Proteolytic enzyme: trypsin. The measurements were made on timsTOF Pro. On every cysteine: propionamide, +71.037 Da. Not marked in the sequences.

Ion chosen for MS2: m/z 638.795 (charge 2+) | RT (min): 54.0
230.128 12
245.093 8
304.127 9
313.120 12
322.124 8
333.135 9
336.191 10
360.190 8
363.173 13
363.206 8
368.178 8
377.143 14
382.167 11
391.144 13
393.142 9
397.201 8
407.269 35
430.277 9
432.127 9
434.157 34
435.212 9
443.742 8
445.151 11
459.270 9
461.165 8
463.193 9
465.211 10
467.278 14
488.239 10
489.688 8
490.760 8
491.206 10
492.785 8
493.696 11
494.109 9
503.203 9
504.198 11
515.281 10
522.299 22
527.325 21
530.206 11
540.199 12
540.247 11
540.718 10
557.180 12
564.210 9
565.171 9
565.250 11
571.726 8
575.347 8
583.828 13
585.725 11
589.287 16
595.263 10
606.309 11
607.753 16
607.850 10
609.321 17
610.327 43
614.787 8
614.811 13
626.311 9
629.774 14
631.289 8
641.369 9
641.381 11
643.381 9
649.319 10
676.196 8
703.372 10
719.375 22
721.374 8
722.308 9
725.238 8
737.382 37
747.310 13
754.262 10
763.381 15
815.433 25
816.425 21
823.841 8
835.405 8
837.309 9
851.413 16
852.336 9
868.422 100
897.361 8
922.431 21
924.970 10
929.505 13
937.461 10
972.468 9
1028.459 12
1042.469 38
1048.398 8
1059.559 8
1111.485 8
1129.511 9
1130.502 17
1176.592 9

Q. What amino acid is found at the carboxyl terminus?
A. Lysine, written K.

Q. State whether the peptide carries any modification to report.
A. No, nothing to report.

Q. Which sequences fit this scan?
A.
1. FSCMQSDFLK, 99%

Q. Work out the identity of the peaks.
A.
407.27 y3
522.30 y4
609.32 y5
737.38 y6
868.42 y7
1042.47 y8
1129.51 y9
565.25 y9(2+)
540.20 b4
719.38 y6-H2O
360.19 y6-H2O(2+)
851.41 y7-NH3
1111.49 y9-H2O
391.14 b3-H2O
629.77 prec-H2O(2+)

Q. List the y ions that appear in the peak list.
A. y3, y4, y5, y6, y7, y8 and y9.

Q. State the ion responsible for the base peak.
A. What appears at m/z 868.422 is y7, namely the last 7 residues (MQSDFLK), charge 1+.